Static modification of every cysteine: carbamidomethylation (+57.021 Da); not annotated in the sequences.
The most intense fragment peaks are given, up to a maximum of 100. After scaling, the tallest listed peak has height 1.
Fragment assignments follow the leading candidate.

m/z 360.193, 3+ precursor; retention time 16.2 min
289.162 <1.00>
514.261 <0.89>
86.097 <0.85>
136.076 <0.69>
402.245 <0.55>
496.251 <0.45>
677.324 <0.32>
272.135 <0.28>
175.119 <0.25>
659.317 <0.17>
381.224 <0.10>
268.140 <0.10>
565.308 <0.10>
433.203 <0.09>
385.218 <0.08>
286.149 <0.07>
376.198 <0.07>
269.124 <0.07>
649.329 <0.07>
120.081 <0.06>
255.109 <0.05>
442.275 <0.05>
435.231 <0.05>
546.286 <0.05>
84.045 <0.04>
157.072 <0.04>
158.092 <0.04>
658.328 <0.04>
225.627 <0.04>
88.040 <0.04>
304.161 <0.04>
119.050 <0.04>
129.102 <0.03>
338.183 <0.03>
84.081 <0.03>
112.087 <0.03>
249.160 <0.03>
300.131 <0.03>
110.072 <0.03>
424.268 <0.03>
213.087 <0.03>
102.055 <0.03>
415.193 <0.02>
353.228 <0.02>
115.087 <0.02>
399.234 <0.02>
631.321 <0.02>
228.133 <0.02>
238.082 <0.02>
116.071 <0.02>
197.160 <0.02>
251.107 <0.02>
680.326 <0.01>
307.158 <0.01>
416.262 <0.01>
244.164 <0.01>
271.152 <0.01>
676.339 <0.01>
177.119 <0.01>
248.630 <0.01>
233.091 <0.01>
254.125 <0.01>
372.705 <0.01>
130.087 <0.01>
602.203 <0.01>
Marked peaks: 84.045: immonium E-H2O | 86.097: immonium L/I | 88.040: immonium D | 102.055: a(1) | 112.087: immonium R-NH3 | 136.076: immonium Y | 158.092: y(1)-NH3 | 175.119: y(1) | 228.133: IN internal | 248.630: b(4)-H2O(2+) | 268.140: b(2)-H2O | 269.124: b(2)-NH3 | 271.152: y(2)-H2O | 272.135: y(2)-NH3 | 286.149: b(2) | 289.162: y(2) | 381.224: b(3)-H2O | 385.218: y(3)-NH3 | 399.234: b(3) | 402.245: y(3) | 496.251: b(4)-H2O | 514.261: b(4) | 565.308: y(4) | 649.329: a(5) | 659.317: b(5)-H2O | 677.324: b(5)
Sequence: ERLDYINR (almost certain, 99%)
Mods: none
Elemental formula: C46H75N15O15
Theoretical neutral mass: 1077.5567 Da
Cleavages seen: 6 of 7
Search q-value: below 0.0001
Protein: Mitochondrial-processing peptidase subunit alpha (SMACR_00087, A0A8S8ZDQ6)
Residues: 210-217
Protein's organism: Sordaria macrospora

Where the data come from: Organism(s): Sordaria macrospora. Conditions of this sample: strain: R19027 (wild type); genotype: wild type; genome: PRJNA391581; material: mycelium; time: 7 days; medium: BMM liquid medium; method: trypsin digestion, pH 8. The protein sample was treated with trypsin for digestion.